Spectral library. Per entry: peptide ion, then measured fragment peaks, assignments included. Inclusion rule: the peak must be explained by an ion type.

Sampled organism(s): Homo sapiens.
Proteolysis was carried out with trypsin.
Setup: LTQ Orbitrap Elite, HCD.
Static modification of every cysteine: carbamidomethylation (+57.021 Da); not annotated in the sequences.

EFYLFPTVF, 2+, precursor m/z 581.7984
120.08 [100] [immonium F], 136.08 [60] [immonium Y], 166.09 [80] [y1],
171.11 [9] [int. PT-CO], 173.13 [7] [int. TV-CO], 181.10 [27] [int. PT-H2O],
183.11 [4] [int. TV-H2O], 199.11 [15] [int. PT], 201.12 [6] [int. TV],
233.16 [3] [int. LF-CO], 245.13 [4] [int. FP], 249.12 [24] [a2],
249.16 [6] [int. YL-CO], 259.11 [6] [b2-H2O], 261.16 [6] [int. LF],
265.15 [20] [y2], 277.12 [34] [b2], 277.15 [10] [int. YL],
280.17 [13] [int. PTV-H2O], 298.18 [5] [int. PTV], 311.14 [7] [int. FY],
328.16 [18] [int. FPT-H2O], 346.18 [6] [int. FPT], 348.19 [2] [y3-H2O],
422.17 [33] [b3-H2O], 424.22 [8] [int. FYL], 440.18 [42] [b3],
445.24 [3] [y4-H2O], 463.25 [10] [y4], 525.27 [3] [a4],
535.25 [19] [b4-H2O], 553.27 [21] [b4], 610.32 [3] [y5],
672.34 [6] [a5], 682.32 [3] [b5-H2O], 700.33 [8] [b5],
797.39 [3] [b6]
Confidence in the match: 90%

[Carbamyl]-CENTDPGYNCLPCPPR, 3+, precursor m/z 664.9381
133.04 [17] [immonium C(cam)], 136.08 [14] [immonium Y], 155.08 [2] [int. PG],
175.12 [5] [y1], 176.05 [14] [a1], 204.04 [23] [b1],
213.09 [3] [int. DP], 216.10 [3] [int. NT], 230.10 [4] [int. PC-CO],
258.09 [4] [int. PC], 272.17 [4] [y2], 275.08 [2] [int. NC],
313.66 [12] [y5++], 318.15 [4] [int. PGY], 333.08 [4] [b2],
352.20 [9] [y3-NH3], 369.22 [19] [y3], 432.18 [5] [int. PGYN],
460.16 [3] [int. ENTD], 529.26 [6] [y4], 548.18 [4] [b4],
592.22 [5] [int. PGYNC], 626.31 [100] [y5], 646.19 [4] [b5-NH3],
739.39 [14] [y6], 899.42 [10] [y7], 1013.46 [10] [y8],
1330.60 [5] [y11]
Confidence in the match: 90%

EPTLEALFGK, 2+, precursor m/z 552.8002
120.08 [96] [immonium F], 129.10 [28] [y1-H2O], 130.09 [19] [y1-NH3],
147.11 [20] [y1], 187.14 [57] [int. TL-CO], 199.11 [18] [a2],
201.09 [14] [int. EA], 204.13 [66] [y2], 209.09 [54] [b2-H2O],
215.14 [27] [int. TL], 310.14 [41] [b3-H2O], 314.17 [33] [int. LEA],
351.20 [84] [y3], 423.22 [14] [b4-H2O], 464.29 [21] [y4],
488.27 [23] [y9++], 535.32 [88] [y5], 646.35 [23] [y6-H2O],
664.37 [100] [y6], 777.45 [21] [y7], 878.50 [49] [y8]
Confidence in the match: 99%

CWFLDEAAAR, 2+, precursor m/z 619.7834
120.08 [29] [immonium F], 133.04 [13] [a1], 159.09 [8] [immonium W],
175.12 [15] [y1], 319.12 [94] [a2], 329.10 [6] [b2-H2O],
347.12 [36] [b2], 387.15 [4] [int. DEAA], 388.23 [14] [y4],
494.18 [13] [b3], 517.27 [32] [y5], 632.30 [36] [y6],
745.39 [55] [y7], 892.45 [100] [y8], 1078.52 [6] [y9]
Confidence in the match: 99%

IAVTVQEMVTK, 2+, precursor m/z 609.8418
129.10 [9] [y1-H2O], 130.09 [3] [y1-NH3], 143.12 [9] [int. AV-CO],
147.11 [10] [y1], 157.13 [59] [a2], 171.11 [5] [int. AV],
173.13 [25] [int. VT-CO], 183.11 [8] [int. VT-H2O], 185.13 [100] [b2],
201.12 [24] [int. VT], 228.13 [6] [int. VQ], 230.15 [5] [y2-H2O],
248.16 [20] [y2], 258.11 [8] [int. QE], 284.20 [10] [b3],
329.18 [6] [int. TVQ], 347.23 [12] [y3], 357.17 [6] [int. VQE],
367.23 [13] [b4-H2O], 371.23 [3] [int. AVTV], 385.24 [9] [b4],
389.15 [12] [int. QEM], 417.72 [3] [y7++], 458.22 [11] [int. TVQE],
466.30 [3] [b5-H2O], 478.27 [22] [y4], 488.21 [9] [int. VQEM],
544.29 [4] [y10-H2O++], 590.28 [3] [y5-NH3], 607.31 [21] [y5],
717.36 [6] [y6-H2O], 718.34 [16] [y6-NH3], 735.37 [47] [y6],
834.44 [51] [y7], 917.48 [4] [y8-H2O], 935.49 [80] [y8],
1016.54 [3] [y9-H2O], 1034.55 [44] [y9], 1105.59 [27] [y10]
Confidence in the match: 99%